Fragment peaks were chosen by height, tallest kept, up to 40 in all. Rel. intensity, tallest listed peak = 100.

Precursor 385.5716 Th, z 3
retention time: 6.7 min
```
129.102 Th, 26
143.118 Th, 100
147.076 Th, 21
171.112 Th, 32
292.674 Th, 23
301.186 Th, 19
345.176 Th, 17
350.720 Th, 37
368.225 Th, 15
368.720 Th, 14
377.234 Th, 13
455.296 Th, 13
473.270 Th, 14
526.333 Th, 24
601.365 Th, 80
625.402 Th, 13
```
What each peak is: 147.076 y2; 345.176 y4; 473.270 y5; 601.365 y6; 301.186 y6(2+); 292.674 y6-NH3(2+); 455.296 internal KKPT
Rank 1: KPRTAKKPTAG (probable)
Modifications: none | Formula: C50H91N17O14 | Mass error: -0.1 ppm | Share of listed intensity explained: 41% | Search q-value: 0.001 | Residues whose order the peaks leave open: K1-A5, P8-T9, A10-G11

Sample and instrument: Protease for the digest: trypsin. The spectra were recorded on Orbitrap Astral.